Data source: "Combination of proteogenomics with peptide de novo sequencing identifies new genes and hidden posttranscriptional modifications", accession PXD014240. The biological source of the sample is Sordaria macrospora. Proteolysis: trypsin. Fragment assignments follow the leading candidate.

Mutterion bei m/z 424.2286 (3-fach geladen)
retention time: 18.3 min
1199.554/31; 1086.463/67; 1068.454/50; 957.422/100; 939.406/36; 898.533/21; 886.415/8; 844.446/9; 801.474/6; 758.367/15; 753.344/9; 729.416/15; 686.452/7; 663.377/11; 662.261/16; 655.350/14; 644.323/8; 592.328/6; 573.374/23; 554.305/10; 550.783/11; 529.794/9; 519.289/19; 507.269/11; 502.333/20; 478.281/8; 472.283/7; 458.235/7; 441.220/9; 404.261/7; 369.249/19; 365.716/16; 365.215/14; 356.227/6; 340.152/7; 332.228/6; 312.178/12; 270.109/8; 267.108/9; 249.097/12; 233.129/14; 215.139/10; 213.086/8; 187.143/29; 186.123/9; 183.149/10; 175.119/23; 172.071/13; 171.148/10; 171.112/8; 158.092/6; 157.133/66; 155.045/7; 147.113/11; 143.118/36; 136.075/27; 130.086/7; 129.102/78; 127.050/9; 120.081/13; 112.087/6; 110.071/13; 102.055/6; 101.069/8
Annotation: 175.119 [y(1)], 507.269 [y(4)], 644.323 [y(5)], 758.367 [y(6)], 886.415 [y(7)], 550.783 [y(9)^2+], 171.112 [b(2)], 158.092 [y(1)-NH3], 143.118 [a(2)], 110.071 [imm(H)], 112.087 [imm(R-NH3)], 120.081 [imm(F)]
First choice: AVTLQNHFNAR (prob. 0.90)
Share of listed intensity explained: 14% | Cleavages seen: 6 of 10 | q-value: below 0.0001 | Protein: Secreted protein (SMACR_01440, A0A8S8ZQL5) | Observed mass: 1269.664 Da | Residues the ladder does not order: A1-V2, T3-L4, F8-A10